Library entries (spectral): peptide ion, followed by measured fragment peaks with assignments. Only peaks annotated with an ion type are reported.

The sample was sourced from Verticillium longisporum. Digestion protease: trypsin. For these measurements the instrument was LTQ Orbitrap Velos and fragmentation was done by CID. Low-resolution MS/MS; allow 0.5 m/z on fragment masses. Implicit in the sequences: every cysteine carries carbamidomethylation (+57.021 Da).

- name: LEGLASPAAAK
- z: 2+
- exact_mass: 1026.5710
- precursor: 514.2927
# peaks
{215.28, 18} = a2; {243.11, 22} = b2; {300.15, 16} = b3; {385.28, 13} = a4; {413.11, 23} = b4; {457.20, 8} = y5;
{457.83, 9} = y10++; {466.19, 4} = b5-H2O; {505.24, 55} = prec-H2O++; {544.37, 42} = y6; {615.47, 78} = y7; {728.55, 4} = y8;
{767.37, 5} = y9-H2O; {785.52, 100} = y9; {810.32, 5} = b9
Assignment confidence: near certain

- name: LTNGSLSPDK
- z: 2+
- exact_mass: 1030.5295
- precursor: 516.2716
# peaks
{187.16, 21} = a2; {215.16, 20} = b2; {262.24, 7} = y2; {329.20, 3} = b3; {400.26, 8} = y8-H2O++; {409.24, 7} = y8++;
{446.45, 5} = y4; {507.36, 22} = prec-H2O++; {586.40, 3} = b6; {685.29, 2} = y7-H2O; {703.30, 19} = y7; {770.27, 4} = b8;
{817.38, 100} = y8; {885.37, 3} = b9
Assignment confidence: near certain

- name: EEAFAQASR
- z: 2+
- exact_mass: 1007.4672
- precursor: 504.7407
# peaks
{175.26, 11} = y1; {244.21, 3} = y2-H2O; {262.21, 36} = y2; {312.10, 4} = b3-H2O; {333.26, 62} = y3; {459.16, 45} = b4-H2O;
{460.26, 3} = b4-H2O isotope; {461.29, 44} = y4; {495.87, 100} = prec-H2O++; {515.39, 8} = y5-NH3; {532.30, 97} = y5; {679.52, 16} = y6;
{729.39, 40} = b7-H2O; {747.35, 4} = b7; {750.52, 18} = y7; {816.48, 5} = b8-H2O
Assignment confidence: near certain

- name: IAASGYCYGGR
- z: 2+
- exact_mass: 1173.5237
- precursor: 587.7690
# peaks
{185.12, 10} = b2; {232.15, 3} = y2; {256.19, 7} = b3; {289.30, 13} = y3; {343.14, 6} = b4; {372.28, 4} = a5;
{382.28, 4} = b5-H2O; {400.26, 10} = b5; {452.31, 20} = y4; {460.42, 11} = y8++; {486.90, 16} = y9-H2O++; {495.84, 100} = y9++;
{531.48, 23} = y10++; {545.26, 11} = b6-H2O; {563.38, 14} = b6; {578.97, 79} = prec-H2O++; {612.32, 52} = y5; {705.35, 7} = b7-H2O;
{723.29, 5} = b7; {775.26, 49} = y6; {776.34, 4} = y6 isotope; {832.44, 78} = y7; {833.44, 7} = y7 isotope; {886.31, 8} = b8;
{901.40, 3} = y8-H2O; {919.36, 75} = y8; {920.37, 6} = y8 isotope; {943.40, 5} = b9; {990.46, 84} = y9; {1061.56, 10} = y10;
{1062.72, 3} = y10 isotope
Assignment confidence: near certain

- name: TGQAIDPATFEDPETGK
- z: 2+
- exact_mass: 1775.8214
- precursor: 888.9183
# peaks
{340.30, 4} = b4-H2O; {358.12, 8} = b4; {443.22, 4} = a5; {454.30, 3} = b5-NH3; {471.32, 14} = b5; {531.41, 31} = y5;
{532.45, 4} = y5 isotope; {568.19, 8} = b6-H2O; {586.30, 26} = b6; {587.48, 5} = b6 isotope; {646.24, 8} = y6; {754.26, 3} = b8;
{775.65, 9} = y7; {809.91, 7} = y15++; {855.28, 10} = b9; {856.35, 5} = b9 isotope; {922.45, 15} = y8; {1131.57, 8} = b11;
{1173.38, 6} = y11-H2O; {1191.44, 100} = y11; {1192.57, 21} = y11 isotope; {1246.33, 25} = b12; {1306.65, 73} = y12; {1307.65, 22} = y12 isotope;
{1419.62, 9} = y13; {1420.44, 6} = y13 isotope; {1490.61, 6} = y14; {1491.43, 5} = y14 isotope
Assignment confidence: near certain

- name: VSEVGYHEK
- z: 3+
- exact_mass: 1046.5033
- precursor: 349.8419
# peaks
{159.18, 4} = a2; {187.15, 9} = b2; {366.85, 6} = y6++; {422.38, 44} = y7-H2O++; {431.31, 26} = y7++; {465.91, 6} = y8-H2O++;
{474.87, 100} = y8++; {633.34, 5} = y5; {732.49, 5} = y6
Assignment confidence: near certain